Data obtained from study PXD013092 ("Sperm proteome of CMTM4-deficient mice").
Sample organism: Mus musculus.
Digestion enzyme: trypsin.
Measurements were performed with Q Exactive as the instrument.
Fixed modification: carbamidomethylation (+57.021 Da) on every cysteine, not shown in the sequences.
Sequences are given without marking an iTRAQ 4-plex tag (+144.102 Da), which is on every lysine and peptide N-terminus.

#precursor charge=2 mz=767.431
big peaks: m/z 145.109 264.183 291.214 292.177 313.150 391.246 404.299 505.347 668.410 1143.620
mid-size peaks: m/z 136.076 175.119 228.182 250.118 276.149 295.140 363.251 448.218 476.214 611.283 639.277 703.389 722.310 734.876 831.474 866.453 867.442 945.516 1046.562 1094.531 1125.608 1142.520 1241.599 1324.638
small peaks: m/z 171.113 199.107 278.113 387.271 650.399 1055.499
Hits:
- FVPTNYYTLK (prob. 99%)
PTMs: only the fixed ones
Monoisotopic mass: 1532.8483 Da
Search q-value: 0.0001
Source protein: Aminomethyltransferase, mitochondrial (Amt, Q8CFA2)
Protein's organism: Mus musculus
Observed mass: 1532.847 Da
Cleavage: one end was not made by the enzyme
Peak annotations: 136.076 -> imm. Y, 145.109 -> tag ion, 171.113 -> int. PT-CO, 199.107 -> int. PT, 250.118 -> int. NY-CO, 264.183 -> a1+, 278.113 -> int. NY, 291.214 -> y1+, 292.177 -> b1+, 295.140 -> int. PTN-H2O, 313.150 -> int. PTN, 363.251 -> a2+, 387.271 -> y2-NH3+, 391.246 -> b2+, 404.299 -> y2+, 476.214 -> int. PTNY, 505.347 -> y3+, 639.277 -> int. PTNYY, 650.399 -> y4-H2O+, 668.410 -> y4+, 703.389 -> b5+, 831.474 -> y5+, 866.453 -> b6+, 945.516 -> y6+, 1046.562 -> y7+, 1125.608 -> y8-H2O+, 1143.620 -> y8+